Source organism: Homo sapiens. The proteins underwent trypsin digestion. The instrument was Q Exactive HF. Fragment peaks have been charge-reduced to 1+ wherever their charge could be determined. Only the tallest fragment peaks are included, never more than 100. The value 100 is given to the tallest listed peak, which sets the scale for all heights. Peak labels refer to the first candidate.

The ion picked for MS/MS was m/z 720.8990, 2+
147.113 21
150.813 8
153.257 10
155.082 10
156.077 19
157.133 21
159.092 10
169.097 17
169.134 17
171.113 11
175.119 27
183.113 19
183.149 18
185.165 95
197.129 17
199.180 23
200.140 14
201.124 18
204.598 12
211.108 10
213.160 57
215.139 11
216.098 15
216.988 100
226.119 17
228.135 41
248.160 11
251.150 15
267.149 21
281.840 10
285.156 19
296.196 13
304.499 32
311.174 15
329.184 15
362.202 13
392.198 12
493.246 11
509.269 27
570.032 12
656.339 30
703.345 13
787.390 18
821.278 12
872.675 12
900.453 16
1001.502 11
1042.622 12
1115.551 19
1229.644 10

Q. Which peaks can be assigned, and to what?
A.
147.113,y1 +K
248.160,y2 +T
362.202,y3 +N
509.269,y4 +F
656.339,y5 +F
787.390,y6 +M
900.453,y7 +L
1001.502,y8 +T
1115.551,y9 +N
213.160,b2 +VL
185.165,a2
329.184,int(LNT)
392.198,int(LMF)
493.246,int(TLMF)

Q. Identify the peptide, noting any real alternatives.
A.
1) VLLNTLMFFNTK [0.99]

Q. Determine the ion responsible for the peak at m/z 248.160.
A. m/z: 248.160 | Ion: y2 | Description: the last 2 residues (TK), charge 1+